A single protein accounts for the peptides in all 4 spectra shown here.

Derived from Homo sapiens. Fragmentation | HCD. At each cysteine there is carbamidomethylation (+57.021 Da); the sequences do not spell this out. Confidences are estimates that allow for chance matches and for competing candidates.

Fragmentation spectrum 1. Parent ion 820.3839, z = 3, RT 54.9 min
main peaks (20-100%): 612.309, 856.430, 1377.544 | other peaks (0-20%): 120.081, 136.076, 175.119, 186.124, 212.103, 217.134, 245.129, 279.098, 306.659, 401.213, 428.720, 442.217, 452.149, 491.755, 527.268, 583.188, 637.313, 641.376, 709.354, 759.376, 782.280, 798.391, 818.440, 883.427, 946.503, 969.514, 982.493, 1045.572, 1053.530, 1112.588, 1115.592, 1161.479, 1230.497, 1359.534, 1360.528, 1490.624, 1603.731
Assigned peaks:
y7 856.430
y5 612.309
b11 1377.544
imm Y 136.076
internal-PF-CO 217.134
b12 1490.624
y7(2+) 428.720
y8 969.514
internal-PF 245.129
b3 452.149
b6 782.280
internal-YD 279.098
y6 759.376
b9 1161.479
y3 401.213
b11-NH3 1360.528
b11-H2O 1359.534
y1 175.119
y5(2+) 306.659
b13 1603.731
b10-H2O 1230.497
imm F 120.081
b4 583.188
internal-PN 212.103
Match: [Acetyl]-MYDMQALHESEILPFPNPER
P(correct): 0.99

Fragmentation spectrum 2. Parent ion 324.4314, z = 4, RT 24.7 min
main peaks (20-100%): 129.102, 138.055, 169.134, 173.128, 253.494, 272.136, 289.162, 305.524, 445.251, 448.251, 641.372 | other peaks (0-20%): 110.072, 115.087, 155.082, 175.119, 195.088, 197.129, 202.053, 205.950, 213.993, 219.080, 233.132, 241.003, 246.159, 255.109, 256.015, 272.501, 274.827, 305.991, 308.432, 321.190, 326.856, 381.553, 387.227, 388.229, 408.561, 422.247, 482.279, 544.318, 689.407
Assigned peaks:
y2 289.162
y4 445.251
y6 641.372
y2-NH3 272.136
internal-PV-CO 169.134
y3 388.229
y1 175.119
internal-GH 195.088
y5 544.318
y9(2+) 482.279
b2 219.080
imm H 110.072
parent-CH4SO(4+) 308.432
y11(3+) 408.561
internal-PV 197.129
y6(2+) 321.190
b2-CH4SO 155.082
Match: AM[Oxidation]LGHKPVGVNR
P(correct): 0.99

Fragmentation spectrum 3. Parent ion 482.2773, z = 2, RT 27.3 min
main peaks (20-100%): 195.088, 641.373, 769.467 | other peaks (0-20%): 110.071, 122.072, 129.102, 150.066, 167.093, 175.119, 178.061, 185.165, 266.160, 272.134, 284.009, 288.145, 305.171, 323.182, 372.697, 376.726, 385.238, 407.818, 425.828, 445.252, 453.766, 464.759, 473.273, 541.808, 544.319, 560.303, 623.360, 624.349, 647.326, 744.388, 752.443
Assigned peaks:
y6 641.373
b2 195.088
y7 769.467
a2 167.093
b3 323.182
y7(2+) 385.238
y6-NH3 624.349
y4 445.252
y5 544.319
imm H 110.071
y1 175.119
internal-HK 266.160
parent-H2O(2+) 473.273
y7-NH3 752.443
y7-NH3(2+) 376.726
y8(2+) 453.766
y2-NH3 272.134
b3-H2O 305.171
Match: GHKPVGVNR
P(correct): 0.99

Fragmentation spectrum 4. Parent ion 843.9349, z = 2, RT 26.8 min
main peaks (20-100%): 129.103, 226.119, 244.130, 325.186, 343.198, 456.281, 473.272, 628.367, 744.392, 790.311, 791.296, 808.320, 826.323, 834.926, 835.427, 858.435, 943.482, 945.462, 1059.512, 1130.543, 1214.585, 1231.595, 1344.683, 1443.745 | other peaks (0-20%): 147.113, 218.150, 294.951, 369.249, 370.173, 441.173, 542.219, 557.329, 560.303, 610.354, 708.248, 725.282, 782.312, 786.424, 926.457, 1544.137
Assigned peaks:
y13 1231.595
y8 744.392
y5 473.272
y12 1130.543
b3 343.198
y14 1344.683
y11 1059.512
parent-NH3(2+) 835.427
b4 456.281
b2 244.130
y10 945.462
b2-H2O 226.119
y15 1443.745
b3-H2O 325.186
b9 943.482
parent-H2O(2+) 834.926
y1-H2O 129.103
b6 628.367
y9 858.435
b5 557.329
y6 560.303
y16(2+) 786.424
b6-H2O 610.354
b9-NH3 926.457
y1 147.113
y2 218.150
Match: DKVLTANSNPSSPSAAK
P(correct): 0.99

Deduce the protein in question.
MRG/MORF4L-binding protein (MRGBP, Q9NV56).

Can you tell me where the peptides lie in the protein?
AMLGHKPVGVNR (42-53), GHKPVGVNR (45-53), MYDMQALHESEILPFPNPER (84-103), DKVLTANSNPSSPSAAK (184-200).

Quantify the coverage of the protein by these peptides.
Coverage = 49/204 residues = 24%.